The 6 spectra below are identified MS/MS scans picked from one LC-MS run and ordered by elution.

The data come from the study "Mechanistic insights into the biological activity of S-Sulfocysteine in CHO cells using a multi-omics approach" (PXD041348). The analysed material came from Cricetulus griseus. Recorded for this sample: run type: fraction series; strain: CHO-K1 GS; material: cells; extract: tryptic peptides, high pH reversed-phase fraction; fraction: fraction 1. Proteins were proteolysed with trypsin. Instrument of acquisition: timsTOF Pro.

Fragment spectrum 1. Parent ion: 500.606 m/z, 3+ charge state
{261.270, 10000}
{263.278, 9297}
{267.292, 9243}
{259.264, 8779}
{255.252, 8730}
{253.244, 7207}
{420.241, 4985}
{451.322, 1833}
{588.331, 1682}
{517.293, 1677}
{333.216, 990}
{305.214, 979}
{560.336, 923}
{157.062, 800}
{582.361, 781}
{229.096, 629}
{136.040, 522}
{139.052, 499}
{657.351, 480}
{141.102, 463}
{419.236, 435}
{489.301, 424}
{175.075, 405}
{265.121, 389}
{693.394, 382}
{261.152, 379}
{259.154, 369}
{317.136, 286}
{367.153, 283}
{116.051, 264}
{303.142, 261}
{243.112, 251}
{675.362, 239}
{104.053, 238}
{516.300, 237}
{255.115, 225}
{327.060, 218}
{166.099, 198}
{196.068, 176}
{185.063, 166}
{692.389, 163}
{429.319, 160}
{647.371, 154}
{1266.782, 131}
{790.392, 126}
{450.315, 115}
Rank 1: [TMTpro]-DPASDQMK[TMTpro]
Conf.: 99%
Modified residues: a TMTpro tag on the N-terminus and a TMTpro tag on K8
Calculated monoisotopic mass: 1498.7947 Da
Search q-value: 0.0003
Explained peaks: b1 (420.241), y1 (451.322), b3 (588.331), b2 (517.293), tag ion (305.214), a3 (560.336), y2 (582.361), b4-H2O (657.351), a2 (489.301), y3-NH3 (693.394), b4 (675.362), Imm-M (104.053), a4 (647.371), b5 (790.392)

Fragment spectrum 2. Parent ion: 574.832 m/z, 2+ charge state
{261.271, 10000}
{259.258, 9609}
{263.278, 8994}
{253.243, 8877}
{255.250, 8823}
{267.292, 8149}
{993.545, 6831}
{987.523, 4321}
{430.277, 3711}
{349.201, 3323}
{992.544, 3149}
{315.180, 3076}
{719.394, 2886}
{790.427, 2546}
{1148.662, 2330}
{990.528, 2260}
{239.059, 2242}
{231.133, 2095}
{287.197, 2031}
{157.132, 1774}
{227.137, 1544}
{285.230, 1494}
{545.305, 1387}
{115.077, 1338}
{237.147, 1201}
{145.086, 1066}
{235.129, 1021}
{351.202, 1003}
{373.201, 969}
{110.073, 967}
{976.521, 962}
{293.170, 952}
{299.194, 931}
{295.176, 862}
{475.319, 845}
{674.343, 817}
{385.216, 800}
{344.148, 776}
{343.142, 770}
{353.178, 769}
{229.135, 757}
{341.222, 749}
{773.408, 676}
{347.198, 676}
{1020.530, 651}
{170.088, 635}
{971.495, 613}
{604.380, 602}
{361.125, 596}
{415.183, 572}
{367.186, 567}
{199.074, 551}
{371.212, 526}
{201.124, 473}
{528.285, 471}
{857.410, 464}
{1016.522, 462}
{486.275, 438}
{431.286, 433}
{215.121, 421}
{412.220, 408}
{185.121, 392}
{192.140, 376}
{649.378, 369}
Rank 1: [TMTpro]-AVEDAIAR
Conf.: 90%
Modified residues: a TMTpro tag on the N-terminus
Calculated monoisotopic mass: 1147.6522 Da
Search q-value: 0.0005
Explained peaks: y4 (430.277), b4 (719.394), b5 (790.427), p (1148.662), y5 (545.305), b2 (475.319), y6 (674.343), y7 (773.408), y5-NH3 (528.285)

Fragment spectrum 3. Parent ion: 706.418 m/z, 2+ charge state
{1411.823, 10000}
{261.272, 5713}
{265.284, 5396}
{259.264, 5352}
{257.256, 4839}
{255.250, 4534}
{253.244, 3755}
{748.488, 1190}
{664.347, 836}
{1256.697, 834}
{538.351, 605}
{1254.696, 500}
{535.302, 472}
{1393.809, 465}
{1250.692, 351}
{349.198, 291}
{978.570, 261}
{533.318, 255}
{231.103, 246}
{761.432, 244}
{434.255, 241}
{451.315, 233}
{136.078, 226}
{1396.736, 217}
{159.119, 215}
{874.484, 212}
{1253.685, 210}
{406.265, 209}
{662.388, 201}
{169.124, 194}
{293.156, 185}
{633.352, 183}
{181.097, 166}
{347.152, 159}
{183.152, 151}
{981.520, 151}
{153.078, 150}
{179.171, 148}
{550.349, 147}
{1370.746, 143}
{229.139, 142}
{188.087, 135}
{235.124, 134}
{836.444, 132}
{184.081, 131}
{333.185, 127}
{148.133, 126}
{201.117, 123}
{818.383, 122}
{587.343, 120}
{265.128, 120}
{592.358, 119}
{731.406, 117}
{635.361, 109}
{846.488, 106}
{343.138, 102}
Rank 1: [TMTpro]-ETEPISK[TMTpro]
Conf.: 90%
Modified residues: a TMTpro tag on the N-terminus and a TMTpro tag on K7
Calculated monoisotopic mass: 1410.8215 Da
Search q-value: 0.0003
Explained peaks: p (1411.823), y4 (748.488), b3 (664.347), y2 (538.351), b2 (535.302), y6 (978.570), b1 (434.255), y1 (451.315), b5 (874.484), a1 (406.265), a5 (846.488)

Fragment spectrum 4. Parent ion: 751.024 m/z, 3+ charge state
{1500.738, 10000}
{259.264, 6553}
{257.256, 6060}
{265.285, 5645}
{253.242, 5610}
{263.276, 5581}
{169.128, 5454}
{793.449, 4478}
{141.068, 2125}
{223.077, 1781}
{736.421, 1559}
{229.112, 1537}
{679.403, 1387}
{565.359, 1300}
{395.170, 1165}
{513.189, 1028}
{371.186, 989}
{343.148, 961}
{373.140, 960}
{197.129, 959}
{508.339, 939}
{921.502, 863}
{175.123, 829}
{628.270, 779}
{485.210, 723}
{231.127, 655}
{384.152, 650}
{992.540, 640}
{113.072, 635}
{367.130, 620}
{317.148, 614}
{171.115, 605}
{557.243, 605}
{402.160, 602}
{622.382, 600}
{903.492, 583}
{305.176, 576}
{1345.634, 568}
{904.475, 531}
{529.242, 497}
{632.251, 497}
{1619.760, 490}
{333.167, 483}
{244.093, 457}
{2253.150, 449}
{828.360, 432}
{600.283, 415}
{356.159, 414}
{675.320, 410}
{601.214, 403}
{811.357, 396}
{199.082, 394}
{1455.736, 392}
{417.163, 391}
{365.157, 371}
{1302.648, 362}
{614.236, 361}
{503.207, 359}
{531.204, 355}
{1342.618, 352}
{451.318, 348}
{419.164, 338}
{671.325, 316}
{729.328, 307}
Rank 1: [Acetyl]-SGGGTETPVAC[Carbamidomethyl]EAAQGGGGGGK[TMTpro]
Conf.: 99%
Modified residues: acetylation on the N-terminus, carbamidomethylation on C11 and a TMTpro tag on K22
Calculated monoisotopic mass: 2250.0507 Da
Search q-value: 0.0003
Explained peaks: y7 (793.449), y6 (736.421), y5 (679.403), y3 (565.359), b6-H2O (513.189), y2 (508.339), y8 (921.502), b5-H2O (384.152), y9 (992.540), b5 (402.160), y4 (622.382), y8-NH3 (904.475), b7 (632.251), b3 (244.093), b9 (828.360), b7-H2O (614.236), a6 (503.207), b6 (531.204), y1 (451.318)

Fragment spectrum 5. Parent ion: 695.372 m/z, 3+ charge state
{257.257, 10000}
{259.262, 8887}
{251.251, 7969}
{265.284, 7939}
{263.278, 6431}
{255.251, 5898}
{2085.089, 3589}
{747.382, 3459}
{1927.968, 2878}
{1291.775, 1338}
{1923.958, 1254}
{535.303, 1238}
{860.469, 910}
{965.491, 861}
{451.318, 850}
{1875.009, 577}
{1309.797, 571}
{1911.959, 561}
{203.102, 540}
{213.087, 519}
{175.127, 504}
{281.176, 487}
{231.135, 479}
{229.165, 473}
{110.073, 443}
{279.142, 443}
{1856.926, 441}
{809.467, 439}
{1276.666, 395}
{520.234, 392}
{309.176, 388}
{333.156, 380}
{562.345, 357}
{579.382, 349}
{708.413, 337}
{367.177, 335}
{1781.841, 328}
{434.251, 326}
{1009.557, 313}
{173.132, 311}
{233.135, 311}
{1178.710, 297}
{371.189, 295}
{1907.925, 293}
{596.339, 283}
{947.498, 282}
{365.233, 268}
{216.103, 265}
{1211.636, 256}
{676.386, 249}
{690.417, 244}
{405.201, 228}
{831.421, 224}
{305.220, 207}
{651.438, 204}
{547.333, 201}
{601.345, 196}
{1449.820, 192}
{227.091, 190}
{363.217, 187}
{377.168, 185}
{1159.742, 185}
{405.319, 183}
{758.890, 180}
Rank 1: [TMTpro]-ETPDLSQAETEQK[TMTpro]
Conf.: 90%
Modified residues: a TMTpro tag on the N-terminus and a TMTpro tag on K13
Calculated monoisotopic mass: 2083.0930 Da
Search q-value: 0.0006
Explained peaks: b4 (747.382), b2 (535.303), b5 (860.469), y1 (451.318), y4 (809.467), y2-NH3 (562.345), y2 (579.382), y3 (708.413), b1 (434.251), y6 (1009.557), b6 (947.498), y3-H2O (690.417)

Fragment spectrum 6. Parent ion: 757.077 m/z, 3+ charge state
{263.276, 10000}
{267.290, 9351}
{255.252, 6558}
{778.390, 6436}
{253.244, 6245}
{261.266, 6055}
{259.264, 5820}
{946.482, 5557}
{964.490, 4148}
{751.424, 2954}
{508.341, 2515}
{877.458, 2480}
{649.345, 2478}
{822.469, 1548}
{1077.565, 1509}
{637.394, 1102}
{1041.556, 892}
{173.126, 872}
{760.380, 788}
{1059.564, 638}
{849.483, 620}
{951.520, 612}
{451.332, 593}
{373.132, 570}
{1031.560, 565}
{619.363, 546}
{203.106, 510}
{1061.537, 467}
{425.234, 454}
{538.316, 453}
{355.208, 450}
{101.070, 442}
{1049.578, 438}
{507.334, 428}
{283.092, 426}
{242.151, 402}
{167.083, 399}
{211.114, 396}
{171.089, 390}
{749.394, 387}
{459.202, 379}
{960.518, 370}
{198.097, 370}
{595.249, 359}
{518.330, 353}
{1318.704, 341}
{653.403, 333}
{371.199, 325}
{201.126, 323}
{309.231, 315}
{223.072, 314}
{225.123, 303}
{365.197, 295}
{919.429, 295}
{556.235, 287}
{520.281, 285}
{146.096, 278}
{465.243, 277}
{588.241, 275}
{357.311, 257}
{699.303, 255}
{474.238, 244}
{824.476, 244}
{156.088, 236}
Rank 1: [TMTpro]-DTQEVSLLQEANEGK[TMTpro]
Conf.: 99%
Modified residues: a TMTpro tag on the N-terminus and a TMTpro tag on K15
Calculated monoisotopic mass: 2268.2095 Da
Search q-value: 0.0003
Explained peaks: b4 (778.390), b6-H2O (946.482), b6 (964.490), y4 (751.424), y2 (508.341), b5 (877.458), b3 (649.345), y5 (822.469), b7 (1077.565), y3 (637.394), b4-H2O (760.380), b7-H2O (1059.564), y6 (951.520), y3-H2O (619.363), y7-H2O (1061.537), Imm-Q (101.070), a7 (1049.578), b9 (1318.704)